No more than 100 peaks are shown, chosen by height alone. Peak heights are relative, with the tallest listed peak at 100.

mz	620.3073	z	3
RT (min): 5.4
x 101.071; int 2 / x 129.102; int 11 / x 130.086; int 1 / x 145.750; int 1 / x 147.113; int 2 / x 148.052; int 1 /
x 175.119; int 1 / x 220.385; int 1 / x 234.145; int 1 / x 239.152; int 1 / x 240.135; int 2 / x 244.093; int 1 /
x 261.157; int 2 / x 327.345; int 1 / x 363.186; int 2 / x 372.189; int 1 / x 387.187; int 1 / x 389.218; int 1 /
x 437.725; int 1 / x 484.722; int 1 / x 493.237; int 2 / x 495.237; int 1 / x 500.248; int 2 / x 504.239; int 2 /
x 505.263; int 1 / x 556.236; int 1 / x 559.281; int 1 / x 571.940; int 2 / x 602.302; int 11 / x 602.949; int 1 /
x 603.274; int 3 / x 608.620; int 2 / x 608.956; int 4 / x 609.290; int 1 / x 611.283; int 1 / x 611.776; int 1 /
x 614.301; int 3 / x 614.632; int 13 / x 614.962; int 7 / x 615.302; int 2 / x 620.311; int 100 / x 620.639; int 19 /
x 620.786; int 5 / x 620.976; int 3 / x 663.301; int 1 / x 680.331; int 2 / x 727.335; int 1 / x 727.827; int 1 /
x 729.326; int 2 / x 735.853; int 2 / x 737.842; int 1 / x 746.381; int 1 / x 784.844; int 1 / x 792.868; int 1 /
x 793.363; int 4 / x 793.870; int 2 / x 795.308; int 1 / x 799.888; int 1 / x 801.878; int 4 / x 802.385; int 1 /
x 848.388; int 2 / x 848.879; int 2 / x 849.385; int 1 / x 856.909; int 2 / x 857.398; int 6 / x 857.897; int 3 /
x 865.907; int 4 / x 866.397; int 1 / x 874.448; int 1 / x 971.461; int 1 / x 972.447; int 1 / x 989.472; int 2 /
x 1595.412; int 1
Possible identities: {"KQQDQNKDQNKDQNK": "very strong, 99%"}
Modifications: none | Error: +3.8 ppm | Organism: Akkermansia muciniphila
Fragment matches:
101.071 imm(Q)
129.102 y1-18
130.086 y1-17
147.113 y1
239.152 b2-18
240.135 b2-17
244.093 internal-QD
261.157 y2
372.189 y3-17
389.218 y3
437.725 y7^2+
484.722 b8-17^2+
493.237 b8^2+
495.237 y8^2+
500.248 b4
504.239 y4
559.281 y9^2+
611.283 b5-17
614.301 b10^2+
614.632 p-17^3+
614.962 p-17^3+ isotope
620.311 p^3+
620.639 p^3+ isotope
620.976 p^3+ 2nd isotope
680.331 y11^2+
727.335 b12-17^2+
729.326 y12-17^2+
735.853 b12^2+
737.842 y12^2+
746.381 y6
792.868 y13-18^2+
793.363 y13-17^2+
793.870 y13-17^2+ isotope
799.888 b13^2+
801.878 y13^2+
802.385 y13^2+ isotope
848.388 b14-17^2+
856.909 b14^2+
857.398 y7-17
865.907 y14^2+
874.448 y7
971.461 y8-18
972.447 y8-17
989.472 y8

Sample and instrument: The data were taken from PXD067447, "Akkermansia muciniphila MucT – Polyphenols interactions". Sample source (organism): Akkermansia muciniphila ATCC BAA-835. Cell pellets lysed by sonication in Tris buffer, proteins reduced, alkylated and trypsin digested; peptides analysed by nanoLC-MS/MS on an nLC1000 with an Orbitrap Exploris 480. Conditions of this sample: strain: MucT (ATCC BAA-835); material: cells; medium: basal medium; treatment: vehicle control; time: 21 h. Enzyme: trypsin. Which instrument and fragmentation? Orbitrap Exploris 480 and HCD.